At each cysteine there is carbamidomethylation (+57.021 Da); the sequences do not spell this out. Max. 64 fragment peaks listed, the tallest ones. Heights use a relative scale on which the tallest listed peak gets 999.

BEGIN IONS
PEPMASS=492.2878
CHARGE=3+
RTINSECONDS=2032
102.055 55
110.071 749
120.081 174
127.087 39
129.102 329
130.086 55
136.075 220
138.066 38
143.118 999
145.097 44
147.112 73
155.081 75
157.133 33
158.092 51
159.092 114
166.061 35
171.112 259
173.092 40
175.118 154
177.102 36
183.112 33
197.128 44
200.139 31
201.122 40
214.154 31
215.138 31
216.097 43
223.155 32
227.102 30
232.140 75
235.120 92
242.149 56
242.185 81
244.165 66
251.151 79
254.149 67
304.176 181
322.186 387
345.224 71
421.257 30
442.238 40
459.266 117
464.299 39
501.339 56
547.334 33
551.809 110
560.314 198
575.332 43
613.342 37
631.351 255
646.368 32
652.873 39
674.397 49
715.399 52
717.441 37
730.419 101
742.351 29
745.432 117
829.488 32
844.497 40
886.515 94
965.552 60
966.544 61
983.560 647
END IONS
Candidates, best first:
* AVALHPGVVATNLGR (high, 99%)
PTMs: none; Formula: C65H111N21O18; Precursor error: -0.0 ppm; Share of listed intensity explained: 72%; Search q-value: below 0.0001; Protein: Uncharacterized protein (PTTT1_LOCUS16408, A0A8J9X2U7); Location: 239-253; Measured neutral mass: 1473.842 Da
Interpreted peaks: H immonium (110.071), PG-CO internal (127.087), a2 (143.118), AT-CO internal (145.097), PG internal (155.081), y1-NH3 (158.092), b2 (171.112), AT internal (173.092), y1 (175.118), a3 (214.154), TN internal (216.097), LH-CO internal (223.155), y2 (232.140), HP internal (235.120), b3 (242.149), LH internal (251.151), PGV internal (254.149), ALH internal (322.186), y3 (345.224), VALH internal (421.257), y4-NH3 (442.238), y4 (459.266), y11-H2O++ (551.809), y5 (560.314), y6-H2O (613.342), y6 (631.351), b7 (646.368), y13++ (652.873), a8 (717.441), y7 (730.419), b8 (745.432), y8 (829.488), b9 (844.497), y9 (886.515), y10-H2O (965.552), y10 (983.560)

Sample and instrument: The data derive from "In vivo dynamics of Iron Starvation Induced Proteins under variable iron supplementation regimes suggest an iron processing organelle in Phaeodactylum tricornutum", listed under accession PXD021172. Material from Phaeodactylum tricornutum was analysed. Sample details: material: cells. Digestion of the proteins employed trypsin. MS used: Q Exactive Plus.